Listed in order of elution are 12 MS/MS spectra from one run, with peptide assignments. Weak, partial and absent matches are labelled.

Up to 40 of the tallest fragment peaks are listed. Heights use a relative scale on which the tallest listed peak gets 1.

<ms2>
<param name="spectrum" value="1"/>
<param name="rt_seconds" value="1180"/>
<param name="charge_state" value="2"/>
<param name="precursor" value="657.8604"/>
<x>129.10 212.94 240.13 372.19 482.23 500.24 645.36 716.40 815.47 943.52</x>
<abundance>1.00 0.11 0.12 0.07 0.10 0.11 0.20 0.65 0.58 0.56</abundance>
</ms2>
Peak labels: 645.36: y6, 716.40: y7 +A, 815.47: y8 +V, 943.52: y9 +Q, 372.19: b4, 500.24: b5 +Q, 482.23: b5-18
Top hit: GGEKQVASIQAAR, good, 90%
Mods: none
Chemical formula: C54H95N19O19
Precursor error: +0.8 ppm
Intensity explained: 65%
Precursor neutral mass: 1313.706 Da

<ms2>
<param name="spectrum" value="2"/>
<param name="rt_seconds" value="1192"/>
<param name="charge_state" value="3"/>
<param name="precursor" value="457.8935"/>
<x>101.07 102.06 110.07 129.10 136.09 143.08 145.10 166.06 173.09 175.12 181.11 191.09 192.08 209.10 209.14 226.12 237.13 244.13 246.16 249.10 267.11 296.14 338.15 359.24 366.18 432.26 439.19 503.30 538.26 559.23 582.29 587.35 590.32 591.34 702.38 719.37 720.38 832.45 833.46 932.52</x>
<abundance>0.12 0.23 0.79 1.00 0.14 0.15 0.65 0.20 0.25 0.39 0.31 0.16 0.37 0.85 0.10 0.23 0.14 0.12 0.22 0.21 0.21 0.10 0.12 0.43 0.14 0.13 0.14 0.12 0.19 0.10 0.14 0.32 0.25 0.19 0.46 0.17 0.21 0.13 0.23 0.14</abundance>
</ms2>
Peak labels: 175.12: y1 +R, 246.16: y2 +A, 359.24: y3 +I, 587.35: y5 +EV, 702.38: y6 +D, 582.29: y10^2, 209.10: b2 +AH, 296.14: b3 +S, 181.11: a2, 102.06: imm. E, 110.07: imm. H
Top hit: AHSMDKDEVIAR, firm, 99%
Mods: none
Chemical formula: C56H94N18O20S
Precursor error: -1.9 ppm
Intensity explained: 40%
Precursor neutral mass: 1370.659 Da
Another precursor seems to contribute: TAEHVIESAERK/3 at m/z 457.24, with 173.09: b2, 432.26: y3, 439.19: b4, 503.30: y4, 538.26: b5, 590.32: y5, 719.37: y6, 832.45: y7

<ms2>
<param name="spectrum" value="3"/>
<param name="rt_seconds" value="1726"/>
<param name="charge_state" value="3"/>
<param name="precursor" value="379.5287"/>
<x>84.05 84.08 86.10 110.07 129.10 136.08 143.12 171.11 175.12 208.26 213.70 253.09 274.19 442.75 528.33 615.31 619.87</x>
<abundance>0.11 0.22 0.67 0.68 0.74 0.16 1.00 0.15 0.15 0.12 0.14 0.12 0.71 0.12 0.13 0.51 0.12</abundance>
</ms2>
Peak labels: 175.12: y1 +R, 274.19: y2 +V, 615.31: y5 +PED, 171.11: b2 +GI, 143.12: a2, 253.09: DH internal, 84.05: imm. E-18, 86.10: imm. L/I, 110.07: imm. H
Top hit: GIVDHPEDVR, good, 90%
Mods: none
Chemical formula: C48H77N15O17
Precursor error: +1.8 ppm
Intensity explained: 70%
Precursor neutral mass: 1135.564 Da

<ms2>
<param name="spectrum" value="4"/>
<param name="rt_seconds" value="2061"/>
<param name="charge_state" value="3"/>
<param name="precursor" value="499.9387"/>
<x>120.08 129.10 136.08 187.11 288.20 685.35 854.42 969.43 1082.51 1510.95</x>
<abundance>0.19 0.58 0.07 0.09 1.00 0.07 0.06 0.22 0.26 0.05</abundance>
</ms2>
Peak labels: 288.20: y2 +IR, 685.35: y12^2
Top hit: KLDEAGVRPEDIR, tentative, 60%
Precursor neutral mass: 1496.794 Da

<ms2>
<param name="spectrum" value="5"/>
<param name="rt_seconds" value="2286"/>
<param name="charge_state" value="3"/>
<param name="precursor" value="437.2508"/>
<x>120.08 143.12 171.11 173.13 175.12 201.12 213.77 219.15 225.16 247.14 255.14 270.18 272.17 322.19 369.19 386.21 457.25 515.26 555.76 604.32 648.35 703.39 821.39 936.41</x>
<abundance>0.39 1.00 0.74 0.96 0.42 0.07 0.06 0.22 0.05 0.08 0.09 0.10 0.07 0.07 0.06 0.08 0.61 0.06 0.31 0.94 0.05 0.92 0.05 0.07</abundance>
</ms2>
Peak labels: no ion series assigned
Top hit: unassigned
Precursor neutral mass: 1308.731 Da

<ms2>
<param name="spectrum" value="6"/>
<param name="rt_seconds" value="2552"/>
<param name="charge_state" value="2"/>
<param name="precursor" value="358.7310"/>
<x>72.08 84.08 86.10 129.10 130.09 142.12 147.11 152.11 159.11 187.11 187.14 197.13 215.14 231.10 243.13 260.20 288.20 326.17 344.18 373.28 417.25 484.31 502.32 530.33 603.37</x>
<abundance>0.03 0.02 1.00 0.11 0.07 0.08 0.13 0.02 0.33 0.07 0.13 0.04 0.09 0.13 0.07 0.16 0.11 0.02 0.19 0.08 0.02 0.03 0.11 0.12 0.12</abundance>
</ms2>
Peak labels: no ion series assigned
Top hit: unknown
Precursor neutral mass: 715.447 Da

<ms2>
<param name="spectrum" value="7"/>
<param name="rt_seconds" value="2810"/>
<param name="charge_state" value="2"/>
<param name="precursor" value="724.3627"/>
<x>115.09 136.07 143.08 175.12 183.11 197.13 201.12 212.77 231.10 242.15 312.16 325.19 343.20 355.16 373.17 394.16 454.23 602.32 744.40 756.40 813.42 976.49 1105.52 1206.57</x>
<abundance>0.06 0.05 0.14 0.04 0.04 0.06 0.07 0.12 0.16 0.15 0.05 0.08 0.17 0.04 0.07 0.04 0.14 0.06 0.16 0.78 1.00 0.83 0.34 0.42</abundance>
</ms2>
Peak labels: 175.12: y1 +R, 602.32: y5, 756.40: y7 +PG, 813.42: y8 +G, 976.49: y9 +Y, 1105.52: y10 +E, 1206.57: y11 +T, 143.08: b2 +AA, 242.15: b3 +V, 343.20: b4 +T, 325.19: b4-18, 454.23: b5-18, 115.09: a2, 183.11: VT-18 internal, 201.12: VT internal, 231.10: TE internal, 394.16: TEY internal, 136.07: imm. Y
Top hit: AAVTEYGPGGEQLR, firm, 99%
Mods: none
Chemical formula: C62H98N18O22
Precursor error: +0.4 ppm
Intensity explained: 90%
Precursor neutral mass: 1446.711 Da

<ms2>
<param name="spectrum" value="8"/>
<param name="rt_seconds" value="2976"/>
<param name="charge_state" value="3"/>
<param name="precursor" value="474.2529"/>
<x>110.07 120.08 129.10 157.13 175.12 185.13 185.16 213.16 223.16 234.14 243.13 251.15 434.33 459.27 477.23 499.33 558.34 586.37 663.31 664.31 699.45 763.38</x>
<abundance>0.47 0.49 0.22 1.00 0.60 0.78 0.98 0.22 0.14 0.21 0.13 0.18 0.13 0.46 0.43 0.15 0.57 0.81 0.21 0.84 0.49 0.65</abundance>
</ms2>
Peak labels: no ion series assigned
Top hit: unknown
Precursor neutral mass: 1419.737 Da

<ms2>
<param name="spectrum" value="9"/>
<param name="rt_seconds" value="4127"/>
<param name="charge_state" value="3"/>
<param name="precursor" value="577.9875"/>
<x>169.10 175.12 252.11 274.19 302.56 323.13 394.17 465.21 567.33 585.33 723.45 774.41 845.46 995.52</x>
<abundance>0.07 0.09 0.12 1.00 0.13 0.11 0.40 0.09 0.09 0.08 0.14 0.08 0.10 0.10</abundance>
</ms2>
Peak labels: 175.12: y1 +R, 274.19: y2 +V, 252.11: b2 +HN
Top hit: HNVIPERAEALIDVR, tentative, 60%
Precursor neutral mass: 1730.941 Da

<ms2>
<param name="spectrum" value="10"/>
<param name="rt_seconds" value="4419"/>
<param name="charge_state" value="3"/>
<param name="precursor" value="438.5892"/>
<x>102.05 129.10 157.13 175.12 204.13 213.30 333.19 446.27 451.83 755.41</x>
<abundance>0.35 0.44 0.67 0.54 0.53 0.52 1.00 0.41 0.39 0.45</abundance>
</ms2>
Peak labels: 175.12: y1 +R, 333.19: y3 +GT, 446.27: y4 +L, 755.41: b7, 102.05: imm. E
Top hit: ARVGIEELLGTR, good, 90%
Mods: none
Chemical formula: C56H100N18O18
Precursor error: -0.4 ppm
Intensity explained: 52%
Precursor neutral mass: 1312.746 Da

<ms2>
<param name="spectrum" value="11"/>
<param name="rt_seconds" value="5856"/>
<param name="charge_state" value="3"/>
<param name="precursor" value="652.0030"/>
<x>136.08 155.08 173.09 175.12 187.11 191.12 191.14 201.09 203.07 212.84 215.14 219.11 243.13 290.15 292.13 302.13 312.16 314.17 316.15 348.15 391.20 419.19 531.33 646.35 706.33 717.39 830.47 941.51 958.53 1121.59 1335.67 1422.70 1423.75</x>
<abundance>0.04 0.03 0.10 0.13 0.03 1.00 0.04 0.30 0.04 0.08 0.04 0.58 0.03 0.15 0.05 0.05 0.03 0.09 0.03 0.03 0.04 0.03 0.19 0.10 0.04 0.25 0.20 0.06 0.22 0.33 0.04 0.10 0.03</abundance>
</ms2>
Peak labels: 175.12: y1 +R, 531.33: y4 +KVE, 646.35: y5 +D, 717.39: y6 +A, 830.47: y7 +I, 958.53: y8 +Q, 1121.59: y9 +Y, 1335.67: y11 +DV, 1422.70: y12 +S, 219.11: b2 +AF, 290.15: b3 +A, 419.19: b4 +E, 941.51: y8-17, 191.12: a2, 391.20: a4, 173.09: AE-28 internal, 201.09: AE internal, 203.07: SD internal, 215.14: EL-28 internal, 243.13: EL internal, 292.13: YQ internal, 302.13: SDV internal, 314.17: AEL internal, 316.15: LSD internal, 348.15: FAE internal, 136.08: imm. Y
Top hit: AFAELSDVYQIADKVER, firm, 99%
Mods: none
Chemical formula: C87H136N22O29
Precursor error: +1.4 ppm
Intensity explained: 94%
Precursor neutral mass: 1952.987 Da

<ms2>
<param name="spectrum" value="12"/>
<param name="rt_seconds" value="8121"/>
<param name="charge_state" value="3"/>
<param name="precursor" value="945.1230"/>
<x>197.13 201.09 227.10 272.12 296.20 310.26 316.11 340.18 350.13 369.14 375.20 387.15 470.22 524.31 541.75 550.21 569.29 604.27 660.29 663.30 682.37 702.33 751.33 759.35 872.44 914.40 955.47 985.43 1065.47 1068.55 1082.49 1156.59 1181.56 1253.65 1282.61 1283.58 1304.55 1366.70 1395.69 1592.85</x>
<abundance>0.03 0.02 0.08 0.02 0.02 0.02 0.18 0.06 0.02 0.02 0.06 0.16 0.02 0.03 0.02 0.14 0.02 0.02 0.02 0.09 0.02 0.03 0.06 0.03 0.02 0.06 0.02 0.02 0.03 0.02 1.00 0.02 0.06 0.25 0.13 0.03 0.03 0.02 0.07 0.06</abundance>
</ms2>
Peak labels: no ion series assigned
Top hit: no peptide assigned
Precursor neutral mass: 2832.347 Da

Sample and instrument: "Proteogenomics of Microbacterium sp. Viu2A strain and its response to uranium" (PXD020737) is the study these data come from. The material is from Microbacterium sp. Recorded for this sample: strain: Viu2A. Digest: trypsin. Acquisition was done on Q Exactive HF.